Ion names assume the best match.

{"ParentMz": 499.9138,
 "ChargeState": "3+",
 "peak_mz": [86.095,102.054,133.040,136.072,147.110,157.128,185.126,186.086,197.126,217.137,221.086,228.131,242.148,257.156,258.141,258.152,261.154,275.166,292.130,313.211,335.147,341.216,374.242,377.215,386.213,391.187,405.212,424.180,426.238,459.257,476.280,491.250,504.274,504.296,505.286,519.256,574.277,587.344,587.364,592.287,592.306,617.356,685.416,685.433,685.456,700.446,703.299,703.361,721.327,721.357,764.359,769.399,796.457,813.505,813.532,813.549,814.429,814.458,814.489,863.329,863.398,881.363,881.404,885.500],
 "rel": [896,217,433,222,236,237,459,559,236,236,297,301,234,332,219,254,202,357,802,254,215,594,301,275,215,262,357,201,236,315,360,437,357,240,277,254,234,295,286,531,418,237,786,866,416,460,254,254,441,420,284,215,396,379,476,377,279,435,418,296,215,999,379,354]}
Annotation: {"y1": 147.11, "y2": 275.17, "y4": 491.25, "y5": 592.29, "y6": 721.33, "y7": 881.36, "b2": 221.09, "b3": 292.13, "b4": 405.21, "b5": 504.27, "b6": 617.36, "y2-H2O": 257.16, "y2-NH3": 258.14, "y5-H2O": 574.28, "a4": 377.22, "a5": 476.28, "internal-GAL": 242.15, "internal-GALV": 341.22, "immonium L/I": 86.10, "immonium E": 102.05, "immonium Y": 136.07}
Suggested sequence: YGALVIC(cam)ETSEQK, secure
Monoisotopic mass: 1496.7181 Da
Precursor mass error: +1.0 ppm
Intensity explained: 37%
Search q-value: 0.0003
Species: Homo sapiens
Measured neutral mass: 1496.720 Da
Stretches of unproven order: Y1-G2, S10-E11

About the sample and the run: Organism: Homo sapiens. The protein sample was treated with trypsin for digestion. Measurements were performed with TripleTOF 5600 as the instrument.